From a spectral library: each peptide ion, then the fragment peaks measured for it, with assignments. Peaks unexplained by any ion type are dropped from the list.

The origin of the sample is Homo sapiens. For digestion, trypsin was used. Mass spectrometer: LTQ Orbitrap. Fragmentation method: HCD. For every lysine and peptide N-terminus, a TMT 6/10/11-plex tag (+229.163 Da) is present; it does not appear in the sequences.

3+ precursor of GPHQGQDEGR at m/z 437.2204
110.0714 <1.00> immonium H
112.0871 <0.15> immonium R-NH3
158.0925 <0.23> y1-NH3
175.1192 <0.34> y1
186.0878 <0.07> internal-QG
215.1144 <0.10> y2-NH3
230.1705 <0.28> cleaved tag
232.1407 <0.37> y2
259.1974 <0.08> a1
261.1559 <0.11> b3^2+
287.1921 <0.81> b1
325.1854 <0.06> b4^2+
343.1736 <0.07> y3-H2O
345.1837 <0.05> b5-NH3^2+
356.2494 <0.12> a2
361.1833 <0.35> y3
384.2445 <0.44> b2
476.2109 <0.10> y4
493.3076 <0.40> a3
521.3040 <0.31> b3
587.2411 <0.05> y5-NH3
604.2684 <0.06> y5
661.2855 <0.33> y6
772.3231 <0.13> y7-NH3
How sure: 0.99

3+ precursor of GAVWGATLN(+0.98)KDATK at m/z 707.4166
159.0917 <0.04> immonium W
230.1705 <1.00> cleaved tag
287.1924 <0.05> b1
330.2346 <0.05> a2
358.2295 <0.14> b2
376.2763 <0.24> y1
429.3028 <0.06> a3
457.2983 <0.16> b3
477.3236 <0.03> y2
510.8276 <0.24> y5^2+
548.3600 <0.10> y3
568.3406 <0.07> y6^2+
615.3825 <0.03> a4
643.3791 <0.06> b4
663.3883 <0.06> y4
700.3962 <0.05> b5
771.4357 <0.04> b6
786.9432 <0.03> b11^2+
832.4673 <0.04> y11^2+
872.4808 <0.04> b7
985.5632 <0.03> b8
1100.5905 <0.07> b9
1135.6774 <0.03> y6
How sure: 0.99

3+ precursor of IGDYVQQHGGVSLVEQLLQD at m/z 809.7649
110.0714 <0.59> immonium H
134.0448 <0.17> y1
136.0758 <0.06> immonium Y
201.1236 <0.09> internal-SL
230.1707 <0.38> cleaved tag
240.0982 <0.16> internal-EQ-H2O
242.1503 <0.21> internal-QL
244.0931 <0.64> y2-H2O
245.0775 <0.39> y2-NH3
252.1096 <0.08> internal-HGG
258.1087 <0.12> internal-EQ
262.1038 <0.21> y2
315.2602 <0.07> a1
343.2543 <0.13> b1
358.1595 <0.06> y3-NH3
515.3043 <0.41> b3
585.8094 <0.27> b8^2+
614.3197 <0.32> b9^2+
634.3233 <0.10> b10-NH3^2+
642.8307 <0.66> b10^2+
678.3668 <0.60> b4
683.8583 <0.09> b11-NH3^2+
692.3678 <0.36> b11^2+
692.8676 <0.55> b11^2+ isotope
726.8761 <0.78> b12-H2O^2+
727.3763 <1.00> b12-H2O^2+ isotope
735.8832 <0.43> b12^2+
736.3839 <0.50> b12^2+ isotope
777.4344 <0.35> b5
783.4218 <0.24> b13-H2O^2+
783.9178 <0.51> b13-NH3^2+
792.4237 <0.13> b13^2+
841.9578 <0.09> b14^2+
905.4950 <0.34> b6
906.4870 <0.34> b15^2+
1005.5586 <0.08> a7
1033.5520 <0.47> b7
How sure: 0.99